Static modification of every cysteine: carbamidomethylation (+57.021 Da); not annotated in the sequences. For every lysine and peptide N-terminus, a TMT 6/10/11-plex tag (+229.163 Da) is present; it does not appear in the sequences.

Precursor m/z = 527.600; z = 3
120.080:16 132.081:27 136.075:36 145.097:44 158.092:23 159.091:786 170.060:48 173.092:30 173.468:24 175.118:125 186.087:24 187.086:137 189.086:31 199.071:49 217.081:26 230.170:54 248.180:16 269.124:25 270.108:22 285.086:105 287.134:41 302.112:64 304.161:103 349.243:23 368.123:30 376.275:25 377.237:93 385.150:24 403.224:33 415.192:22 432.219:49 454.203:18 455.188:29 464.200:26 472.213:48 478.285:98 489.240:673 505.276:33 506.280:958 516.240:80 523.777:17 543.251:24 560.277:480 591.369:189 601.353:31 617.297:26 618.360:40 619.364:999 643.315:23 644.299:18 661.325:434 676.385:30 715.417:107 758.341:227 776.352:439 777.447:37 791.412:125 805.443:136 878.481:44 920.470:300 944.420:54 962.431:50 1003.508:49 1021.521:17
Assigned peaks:
175.118,y1 +R
304.161,y2 +E
432.219,y3 +Q
489.240,y4 +G
560.277,y5 +A
661.325,y6 +T
776.352,y7 +D
962.431,y8 +W
377.237,b1 +F
506.280,b2 +E
619.364,b3 +I
805.443,b4 +W
920.470,b5 +D
1021.521,b6 +T
158.092,y1-NH3
287.134,y2-NH3
415.192,y3-NH3
472.213,y4-NH3
543.251,y5-NH3
643.315,y6-H2O
644.299,y6-NH3
758.341,y7-H2O
944.420,y8-H2O
601.353,b3-H2O
1003.508,b6-H2O
349.243,a1
478.285,a2
591.369,a3
777.447,a4
145.097,int. TA-CO
173.092,int. TA
186.087,int. GQ
189.086,int. DT-CO
199.071,int. DT-H2O
217.081,int. DT
302.112,int. WD
120.080,imm(F)
159.091,imm(W)
230.170,intact tag
Rank 1: FEIWDTAGQER
Posterior probability: 99%
Next best: none close
Modifications: only the fixed ones
Monoisotopic mass: 1579.7834 Da
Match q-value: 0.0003
Neutral mass: 1579.778 Da

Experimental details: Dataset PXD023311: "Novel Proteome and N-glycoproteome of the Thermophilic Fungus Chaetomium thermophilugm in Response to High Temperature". The sample was sourced from Thermochaetoides thermophila. Sample details: strain: CGMCC 3.17990; material: mycelium; medium: CCM medium; time: 3 days growth; temperature: 30, 50 and 55 °C mixed in one TMT set; fraction: 12. Enzymatic digestion was performed using trypsin. MS instrument: Q Exactive Plus | fragmentation: HCD.